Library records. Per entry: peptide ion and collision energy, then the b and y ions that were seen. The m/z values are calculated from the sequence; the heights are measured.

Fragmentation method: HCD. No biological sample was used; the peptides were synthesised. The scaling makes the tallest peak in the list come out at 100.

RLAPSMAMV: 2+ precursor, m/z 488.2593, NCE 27
m/z: 118.086 | I: 10.4 y1
m/z: 249.127 | I: 18.8 y2
m/z: 263.161 | I: 0.1 b5(2+)
m/z: 270.192 | I: 0.3 b2
m/z: 328.681 | I: 3.4 b6(2+)
m/z: 341.230 | I: 2.8 b3
m/z: 364.200 | I: 11.3 b7(2+)
m/z: 429.720 | I: 1.1 b8(2+)
m/z: 438.282 | I: 0.3 b4
m/z: 525.314 | I: 7.0 b5
m/z: 635.289 | I: 0.9 y6
m/z: 656.355 | I: 32.2 b6
m/z: 727.392 | I: 100.0 b7
m/z: 858.432 | I: 29.5 b8

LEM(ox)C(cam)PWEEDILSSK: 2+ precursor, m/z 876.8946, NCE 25
m/z: 147.113 | I: 4.2 y1
m/z: 234.145 | I: 9.6 y2
m/z: 243.134 | I: 11.6 b2
m/z: 321.177 | I: 25.4 y3
m/z: 390.169 | I: 21.6 b3
m/z: 434.261 | I: 15.8 y4
m/z: 547.345 | I: 6.8 y5
m/z: 550.200 | I: 17.2 b4
m/z: 602.298 | I: 9.9 y10(2+)
m/z: 647.253 | I: 1.9 b5
m/z: 662.372 | I: 6.8 y6
m/z: 682.314 | I: 9.5 y11(2+)
m/z: 755.831 | I: 42.4 y12(2+)
m/z: 791.415 | I: 14.2 y7
m/z: 820.353 | I: 5.1 y13(2+)
m/z: 833.332 | I: 3.1 b6
m/z: 920.457 | I: 13.2 y8
m/z: 962.375 | I: 3.3 b7
m/z: 1091.417 | I: 1.9 b8
m/z: 1106.536 | I: 8.4 y9
m/z: 1203.589 | I: 100.0 y10
m/z: 1206.444 | I: 3.2 b9
m/z: 1319.528 | I: 4.5 b10
m/z: 1363.620 | I: 30.6 y11
m/z: 1432.612 | I: 3.4 b11
m/z: 1510.655 | I: 6.6 y12
m/z: 1519.644 | I: 0.8 b12

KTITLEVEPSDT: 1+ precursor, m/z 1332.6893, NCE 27
m/z: 343.234 | I: 1.0 b3
m/z: 419.177 | I: 8.3 y4
m/z: 444.282 | I: 2.2 b4
m/z: 548.220 | I: 2.0 y5
m/z: 557.366 | I: 10.6 b5
m/z: 686.408 | I: 21.7 b6
m/z: 785.477 | I: 35.5 b7
m/z: 889.415 | I: 1.9 y8
m/z: 914.519 | I: 100.0 b8
m/z: 990.463 | I: 1.3 y9
m/z: 1011.572 | I: 3.5 b9
m/z: 1098.604 | I: 3.4 b10
m/z: 1213.631 | I: 17.2 b11

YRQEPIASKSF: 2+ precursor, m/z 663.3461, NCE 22
m/z: 166.086 | I: 2.2 y1
m/z: 253.118 | I: 20.8 y2
m/z: 320.172 | I: 2.9 b2
m/z: 381.213 | I: 11.9 y3
m/z: 429.727 | I: 2.8 b7(2+)
m/z: 448.230 | I: 1.9 b3
m/z: 468.245 | I: 16.4 y4
m/z: 473.243 | I: 4.6 b8(2+)
m/z: 537.291 | I: 43.0 b9(2+)
m/z: 539.282 | I: 13.0 y5
m/z: 577.273 | I: 22.2 b4
m/z: 580.807 | I: 100.0 b10(2+)
m/z: 749.419 | I: 15.6 y7
m/z: 787.410 | I: 29.7 b6
m/z: 858.447 | I: 52.3 b7
m/z: 945.479 | I: 47.0 b8
m/z: 1073.574 | I: 23.3 b9

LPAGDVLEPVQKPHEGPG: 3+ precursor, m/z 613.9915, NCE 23
m/z: 173.092 | I: 19.9 y2
m/z: 211.144 | I: 29.2 b2
m/z: 230.114 | I: 12.5 y3
m/z: 282.181 | I: 10.9 b3
m/z: 339.203 | I: 3.2 b4
m/z: 359.156 | I: 7.7 y4
m/z: 361.185 | I: 3.3 y7(2+)
m/z: 425.214 | I: 6.3 y8(2+)
m/z: 454.230 | I: 6.4 b5
m/z: 496.215 | I: 1.4 y5
m/z: 523.275 | I: 95.9 y10(2+)
m/z: 553.298 | I: 16.6 b6
m/z: 587.796 | I: 10.4 y11(2+)
m/z: 593.268 | I: 24.5 y6
m/z: 644.338 | I: 18.4 y12(2+)
m/z: 666.382 | I: 12.9 b7
m/z: 693.872 | I: 13.6 y13(2+)
m/z: 721.363 | I: 12.4 y7
m/z: 741.409 | I: 15.5 b14(2+)
m/z: 751.386 | I: 9.4 y14(2+)
m/z: 779.897 | I: 41.8 y15(2+)
m/z: 795.425 | I: 44.5 b8
m/z: 805.930 | I: 9.7 b15(2+)
m/z: 815.415 | I: 100.0 y16(2+)
m/z: 834.441 | I: 13.6 b16(2+)
m/z: 849.421 | I: 21.2 y8
m/z: 863.942 | I: 43.0 y17(2+)
m/z: 948.490 | I: 3.1 y9
m/z: 991.546 | I: 4.8 b10
m/z: 1045.542 | I: 21.3 y10
m/z: 1119.604 | I: 2.6 b11
m/z: 1174.585 | I: 2.7 y11
m/z: 1287.669 | I: 1.5 y12

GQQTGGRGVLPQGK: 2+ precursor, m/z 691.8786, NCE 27
m/z: 147.113 | I: 1.9 y1
m/z: 186.087 | I: 6.2 b2
m/z: 204.134 | I: 16.9 y2
m/z: 314.146 | I: 1.9 b3
m/z: 332.193 | I: 3.7 y3
m/z: 415.194 | I: 1.4 b4
m/z: 429.246 | I: 75.7 y4
m/z: 477.759 | I: 1.4 b10(2+)
m/z: 526.286 | I: 5.3 b11(2+)
m/z: 535.309 | I: 3.5 y11(2+)
m/z: 542.330 | I: 13.7 y5
m/z: 590.315 | I: 5.1 b12(2+)
m/z: 599.339 | I: 14.6 y12(2+)
m/z: 618.826 | I: 4.0 b13(2+)
m/z: 685.338 | I: 1.5 b7
m/z: 698.420 | I: 1.1 y7
m/z: 841.427 | I: 15.2 b9
m/z: 911.542 | I: 1.4 y9
m/z: 954.512 | I: 100.0 b10
m/z: 968.564 | I: 7.1 y10
m/z: 1051.564 | I: 1.9 b11
m/z: 1069.611 | I: 11.9 y11
m/z: 1179.623 | I: 20.3 b12
m/z: 1197.670 | I: 8.1 y12
m/z: 1236.644 | I: 6.6 b13

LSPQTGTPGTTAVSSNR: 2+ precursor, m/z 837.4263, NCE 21
m/z: 175.119 | I: 0.2 y1
m/z: 201.123 | I: 0.2 b2
m/z: 289.162 | I: 0.2 y2
m/z: 376.194 | I: 0.5 y3
m/z: 426.235 | I: 1.2 b4
m/z: 463.226 | I: 2.7 y4
m/z: 527.282 | I: 1.7 b5
m/z: 562.294 | I: 0.7 y5
m/z: 584.304 | I: 1.2 b6
m/z: 633.331 | I: 0.6 y6
m/z: 685.352 | I: 7.1 b7
m/z: 688.842 | I: 0.2 y14(2+)
m/z: 734.379 | I: 0.7 y7
m/z: 737.368 | I: 100.0 y15(2+)
m/z: 780.884 | I: 3.9 y16(2+)
m/z: 782.404 | I: 0.1 b8
m/z: 835.427 | I: 0.4 y8
m/z: 839.426 | I: 0.1 b9
m/z: 892.448 | I: 0.5 y9
m/z: 940.473 | I: 0.4 b10
m/z: 989.501 | I: 19.7 y10
m/z: 1041.521 | I: 0.3 b11
m/z: 1090.549 | I: 2.4 y11
m/z: 1112.558 | I: 0.3 b12
m/z: 1147.570 | I: 4.5 y12
m/z: 1211.627 | I: 1.4 b13
m/z: 1248.618 | I: 3.7 y13
m/z: 1298.659 | I: 0.3 b14
m/z: 1376.676 | I: 0.5 y14
m/z: 1499.734 | I: 0.1 b16

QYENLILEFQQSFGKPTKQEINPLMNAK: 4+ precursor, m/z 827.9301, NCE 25
m/z: 147.113 | I: 5.5 y1
m/z: 218.150 | I: 4.3 y2
m/z: 292.129 | I: 15.6 b2
m/z: 332.193 | I: 7.1 y3
m/z: 337.189 | I: 2.6 y6(2+)
m/z: 421.172 | I: 8.5 b3
m/z: 463.233 | I: 6.3 y4
m/z: 535.215 | I: 5.0 b4
m/z: 579.303 | I: 3.3 y10(2+)
m/z: 635.008 | I: 5.4 y17(3+)
m/z: 643.350 | I: 4.8 y11(2+)
m/z: 648.299 | I: 10.2 b5
m/z: 673.370 | I: 26.4 y6
m/z: 677.695 | I: 4.9 y18(3+)
m/z: 720.381 | I: 7.6 y19(3+)
m/z: 742.401 | I: 26.0 y13(2+)
m/z: 761.383 | I: 10.7 b6
m/z: 769.404 | I: 30.7 y20(3+)
m/z: 787.413 | I: 21.5 y7
m/z: 806.448 | I: 12.7 y14(2+)
m/z: 812.418 | I: 38.8 y21(3+)
m/z: 834.959 | I: 18.4 y15(2+)
m/z: 850.112 | I: 100.0 y22(3+)
m/z: 874.467 | I: 6.2 b7
m/z: 887.807 | I: 70.3 y23(3+)
m/z: 900.497 | I: 11.3 y8
m/z: 908.493 | I: 15.8 y16(2+)
m/z: 913.460 | I: 2.8 b15(2+)
m/z: 925.502 | I: 15.1 y24(3+)
m/z: 952.009 | I: 33.3 y17(2+)
m/z: 963.516 | I: 20.2 y25(3+)
m/z: 1003.509 | I: 6.5 b8
m/z: 1006.530 | I: 25.1 y26(3+)
m/z: 1012.510 | I: 5.0 b17(2+)
m/z: 1016.038 | I: 28.3 y18(2+)
m/z: 1029.540 | I: 9.0 y9
m/z: 1060.885 | I: 2.9 y27(3+)
m/z: 1080.068 | I: 13.4 y19(2+)
m/z: 1140.587 | I: 1.9 b19(2+)
m/z: 1153.602 | I: 18.3 y20(2+)
m/z: 1157.598 | I: 10.7 y10
m/z: 1218.123 | I: 9.1 y21(2+)
m/z: 1274.665 | I: 13.9 y22(2+)
m/z: 1483.794 | I: 2.9 y13

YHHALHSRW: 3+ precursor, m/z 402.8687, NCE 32
m/z: 205.097 | I: 2.6 y1
m/z: 219.598 | I: 3.5 b3(2+)
m/z: 255.116 | I: 3.6 b4(2+)
m/z: 293.148 | I: 54.1 y4(2+)
m/z: 301.130 | I: 80.2 b2
m/z: 311.658 | I: 1.8 b5(2+)
m/z: 349.690 | I: 6.3 y5(2+)
m/z: 361.198 | I: 20.6 y2
m/z: 385.209 | I: 13.4 y6(2+)
m/z: 438.188 | I: 27.7 b3
m/z: 448.230 | I: 99.0 y3
m/z: 453.738 | I: 100.0 y7(2+)
m/z: 509.226 | I: 14.4 b4
m/z: 522.268 | I: 23.3 y8(2+)
m/z: 585.289 | I: 86.8 y4
m/z: 622.310 | I: 7.3 b5
m/z: 698.373 | I: 72.7 y5
m/z: 769.410 | I: 86.8 y6
m/z: 906.469 | I: 13.8 y7

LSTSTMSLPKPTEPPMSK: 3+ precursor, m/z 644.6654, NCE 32
m/z: 147.113 | I: 8.0 y1
m/z: 201.123 | I: 40.7 b2
m/z: 234.145 | I: 19.3 y2
m/z: 365.185 | I: 1.8 y3
m/z: 443.721 | I: 14.5 y8(2+)
m/z: 462.238 | I: 11.1 y4
m/z: 507.768 | I: 3.5 y9(2+)
m/z: 556.294 | I: 20.6 y10(2+)
m/z: 559.291 | I: 100.0 y5
m/z: 612.836 | I: 7.1 y11(2+)
m/z: 621.291 | I: 1.6 b6
m/z: 656.352 | I: 16.6 y12(2+)
m/z: 708.323 | I: 1.2 b7
m/z: 721.873 | I: 17.0 y13(2+)
m/z: 772.397 | I: 19.3 y14(2+)
m/z: 815.913 | I: 22.9 y15(2+)
m/z: 866.436 | I: 36.0 y16(2+)
m/z: 886.434 | I: 52.4 y8
m/z: 909.952 | I: 36.5 y17(2+)
m/z: 1014.529 | I: 4.9 y9
m/z: 1111.582 | I: 57.3 y10
m/z: 1224.666 | I: 5.6 y11
m/z: 1311.698 | I: 6.8 y12
m/z: 1442.738 | I: 1.4 y13

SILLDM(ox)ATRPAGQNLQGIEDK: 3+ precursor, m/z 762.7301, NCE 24
m/z: 147.113 | I: 7.8 y1
m/z: 201.123 | I: 50.7 b2
m/z: 262.140 | I: 3.4 y2
m/z: 314.207 | I: 45.0 b3
m/z: 391.182 | I: 4.2 y3
m/z: 427.292 | I: 8.6 b4
m/z: 458.740 | I: 0.9 y8(2+)
m/z: 509.273 | I: 3.1 b9(2+)
m/z: 522.770 | I: 0.8 y9(2+)
m/z: 542.318 | I: 3.1 b5
m/z: 561.288 | I: 7.6 y5
m/z: 593.318 | I: 1.0 b11(2+)
m/z: 635.325 | I: 12.0 y12(2+)
m/z: 685.858 | I: 0.8 b13(2+)
m/z: 689.346 | I: 7.1 y6
m/z: 689.354 | I: 7.1 b6
m/z: 713.376 | I: 15.8 y13(2+)
m/z: 742.880 | I: 2.2 b14(2+)
m/z: 760.391 | I: 2.2 b7
m/z: 763.900 | I: 21.3 y14(2+)
m/z: 799.418 | I: 21.6 y15(2+)
m/z: 799.422 | I: 21.6 b15(2+)
m/z: 802.430 | I: 2.8 y7
m/z: 861.439 | I: 0.9 b8
m/z: 863.451 | I: 1.7 b16(2+)
m/z: 872.936 | I: 26.9 y16(2+)
m/z: 891.962 | I: 1.1 b17(2+)
m/z: 916.473 | I: 3.5 y8
m/z: 930.449 | I: 100.0 y17(2+)
m/z: 948.504 | I: 0.7 b18(2+)
m/z: 986.991 | I: 78.3 y18(2+)
m/z: 1013.025 | I: 1.5 b19(2+)
m/z: 1017.540 | I: 6.8 b9
m/z: 1043.533 | I: 69.9 y19(2+)
m/z: 1044.532 | I: 46.9 y9
m/z: 1100.076 | I: 0.8 y20(2+)
m/z: 1101.553 | I: 3.1 y10
m/z: 1172.591 | I: 1.7 y11
m/z: 1242.651 | I: 0.9 b12
m/z: 1269.643 | I: 9.6 y12

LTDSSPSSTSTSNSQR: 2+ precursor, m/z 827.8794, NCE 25
m/z: 175.119 | I: 3.1 y1
m/z: 215.139 | I: 7.8 b2
m/z: 303.178 | I: 1.8 y2
m/z: 330.166 | I: 7.8 b3
m/z: 390.210 | I: 4.3 y3
m/z: 417.198 | I: 7.1 b4
m/z: 504.230 | I: 19.4 b5
m/z: 527.742 | I: 0.2 y10(2+)
m/z: 576.268 | I: 34.6 y11(2+)
m/z: 591.284 | I: 8.0 y5
m/z: 601.283 | I: 1.3 b6
m/z: 619.784 | I: 9.9 y12(2+)
m/z: 663.300 | I: 2.9 y13(2+)
m/z: 688.315 | I: 2.9 b7
m/z: 692.332 | I: 7.2 y6
m/z: 720.813 | I: 8.1 y14(2+)
m/z: 771.337 | I: 7.4 y15(2+)
m/z: 775.347 | I: 2.1 b8
m/z: 779.364 | I: 16.8 y7
m/z: 876.395 | I: 3.0 b9
m/z: 880.412 | I: 12.6 y8
m/z: 963.427 | I: 1.2 b10
m/z: 967.444 | I: 10.1 y9
m/z: 1054.476 | I: 6.5 y10
m/z: 1064.474 | I: 1.1 b11
m/z: 1151.506 | I: 100.0 b12
m/z: 1151.529 | I: 100.0 y11
m/z: 1238.561 | I: 11.7 y12
m/z: 1265.549 | I: 0.5 b13
m/z: 1325.593 | I: 5.1 y13
m/z: 1352.581 | I: 0.4 b14
m/z: 1440.620 | I: 6.4 y14
m/z: 1480.640 | I: 0.7 b15
m/z: 1541.667 | I: 0.4 y15